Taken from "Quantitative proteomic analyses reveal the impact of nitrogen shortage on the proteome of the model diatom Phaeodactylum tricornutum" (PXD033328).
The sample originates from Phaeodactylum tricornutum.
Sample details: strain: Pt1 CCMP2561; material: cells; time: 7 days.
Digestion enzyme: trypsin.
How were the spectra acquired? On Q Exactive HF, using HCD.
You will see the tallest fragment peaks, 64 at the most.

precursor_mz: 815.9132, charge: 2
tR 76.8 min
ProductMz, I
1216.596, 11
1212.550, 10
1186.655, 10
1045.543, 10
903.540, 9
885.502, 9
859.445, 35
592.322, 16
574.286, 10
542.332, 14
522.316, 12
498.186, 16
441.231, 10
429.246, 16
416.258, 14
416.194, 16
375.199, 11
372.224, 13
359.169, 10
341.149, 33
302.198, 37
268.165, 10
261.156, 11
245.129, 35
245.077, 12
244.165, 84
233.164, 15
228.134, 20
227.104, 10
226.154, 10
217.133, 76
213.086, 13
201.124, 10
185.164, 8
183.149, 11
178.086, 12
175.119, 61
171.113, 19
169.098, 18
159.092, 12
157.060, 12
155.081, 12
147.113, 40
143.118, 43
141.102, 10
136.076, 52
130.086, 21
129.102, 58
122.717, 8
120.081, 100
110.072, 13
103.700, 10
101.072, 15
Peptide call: AVPFNGWTSELGGAPK
Probability: 0.99
Formula: C75H111N19O22
Precursor error: -2.0 ppm
Share of listed intensity explained: 46%
Protein match: ATP synthase subunit gamma, mitochondrial (PHATRDRAFT_18398, B7FTE2)
Location: 64-79
Species: Phaeodactylum tricornutum
Marked peaks:
  147.113 y1
  244.165 y2
  372.224 y4
  429.246 y5
  542.332 y6
  859.445 y9
  1216.596 y12
  171.113 b2
  268.165 b3
  129.102 y1-H2O
  130.086 y1-NH3
  226.154 y2-H2O
  143.118 a2
  228.134 internal-LGG
  359.169 internal-PFN
  416.194 internal-PFNG
  120.081 immonium F
  159.092 immonium W